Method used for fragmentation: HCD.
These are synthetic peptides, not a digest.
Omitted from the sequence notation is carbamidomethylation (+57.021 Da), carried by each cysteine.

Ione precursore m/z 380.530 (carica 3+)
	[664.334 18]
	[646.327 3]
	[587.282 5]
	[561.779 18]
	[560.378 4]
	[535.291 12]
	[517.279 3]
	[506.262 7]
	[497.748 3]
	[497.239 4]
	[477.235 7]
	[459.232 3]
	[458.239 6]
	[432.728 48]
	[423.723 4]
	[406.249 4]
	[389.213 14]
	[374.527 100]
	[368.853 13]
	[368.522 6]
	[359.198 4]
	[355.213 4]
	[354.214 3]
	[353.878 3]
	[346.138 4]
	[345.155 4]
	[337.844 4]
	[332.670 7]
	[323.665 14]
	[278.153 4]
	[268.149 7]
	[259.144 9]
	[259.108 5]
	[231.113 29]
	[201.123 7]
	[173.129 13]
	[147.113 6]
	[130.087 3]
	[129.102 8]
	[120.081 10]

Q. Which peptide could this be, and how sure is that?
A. QFSLEEKMK, almost certain, 99%

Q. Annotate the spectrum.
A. 120.08 is F immonium; 129.10 is y1-H2O; 130.09 is y1-NH3; 147.11 is y1; 173.13 is int(SL-CO); 201.12 is int(SL); 259.11 is b2-NH3; 259.14 is y4-H2O²⁺; 268.15 is y4²⁺; 278.15 is y2; 323.67 is y5-H2O²⁺; 332.67 is y5²⁺; 337.84 is y8³⁺; 345.16 is b3-H2O; 346.14 is b3-NH3; 374.53 is prec-H2O³⁺; 389.21 is y6²⁺; 406.25 is y3; 423.72 is y7-H2O²⁺; 432.73 is y7²⁺; 458.24 is b4-H2O; 477.24 is int(FSLE); 497.24 is b8²⁺; 497.75 is y8-NH3²⁺; 506.26 is y8²⁺; 517.28 is y4-H2O; 535.29 is y4; 587.28 is b5-H2O; 646.33 is y5-H2O; 664.33 is y5